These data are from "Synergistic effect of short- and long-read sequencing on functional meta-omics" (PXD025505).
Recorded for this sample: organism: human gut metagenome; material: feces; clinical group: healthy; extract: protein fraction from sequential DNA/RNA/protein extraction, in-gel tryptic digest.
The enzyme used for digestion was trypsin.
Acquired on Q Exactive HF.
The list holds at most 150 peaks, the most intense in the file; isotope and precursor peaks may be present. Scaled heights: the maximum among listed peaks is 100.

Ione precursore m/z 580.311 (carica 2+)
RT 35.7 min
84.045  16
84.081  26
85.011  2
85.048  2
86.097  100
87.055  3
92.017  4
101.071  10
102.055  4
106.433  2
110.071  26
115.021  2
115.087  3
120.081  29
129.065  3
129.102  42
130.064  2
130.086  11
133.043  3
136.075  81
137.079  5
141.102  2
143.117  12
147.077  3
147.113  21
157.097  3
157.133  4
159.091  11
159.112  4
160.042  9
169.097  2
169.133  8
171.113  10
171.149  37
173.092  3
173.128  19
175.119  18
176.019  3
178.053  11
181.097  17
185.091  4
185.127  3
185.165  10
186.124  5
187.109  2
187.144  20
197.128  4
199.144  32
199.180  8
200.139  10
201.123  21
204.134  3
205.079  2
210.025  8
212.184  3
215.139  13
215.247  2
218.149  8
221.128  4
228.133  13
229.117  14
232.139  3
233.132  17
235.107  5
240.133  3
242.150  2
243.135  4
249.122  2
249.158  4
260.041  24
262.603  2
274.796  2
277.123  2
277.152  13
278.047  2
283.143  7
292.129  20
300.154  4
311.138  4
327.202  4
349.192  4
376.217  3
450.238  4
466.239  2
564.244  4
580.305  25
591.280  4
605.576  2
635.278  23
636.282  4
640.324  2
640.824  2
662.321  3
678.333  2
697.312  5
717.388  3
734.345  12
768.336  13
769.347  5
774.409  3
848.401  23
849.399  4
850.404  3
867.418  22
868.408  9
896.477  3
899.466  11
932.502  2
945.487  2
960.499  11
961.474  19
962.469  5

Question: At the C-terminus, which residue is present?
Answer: Lysine, K.

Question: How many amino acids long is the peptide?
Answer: Its length is 11 residues.

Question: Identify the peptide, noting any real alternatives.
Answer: VVINVAC(+57.02)GEAK
Chance of being right: 99%

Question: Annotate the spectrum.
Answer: imm(E-H2O) (84.05), imm(K-NH3) (84.08), imm(E-H2O) M+1 (85.05), imm(L/I) (86.10), imm(N) (87.06), imm(E) (102.06), y1-H2O (129.10), y1-NH3 (130.09), imm(C(cam)) (133.04), y1 (147.11), a2 (171.15), b2 (199.14), y2-H2O (200.14), y2-NH3 (201.12), y2 (218.15), VIN internal (327.20), y5 (564.24), precursor++ (580.31), y6 (635.28), y6 M+1 (636.28), y7 (734.35), y8 (848.40), y8 M+1 (849.40), y8 M+2 (850.40), y9 (961.47), y9 M+1 (962.47)

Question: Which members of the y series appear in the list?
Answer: y1, y2, y5, y6, y7, y8 and y9.

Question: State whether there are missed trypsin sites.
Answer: Zero.

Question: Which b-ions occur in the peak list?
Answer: b2.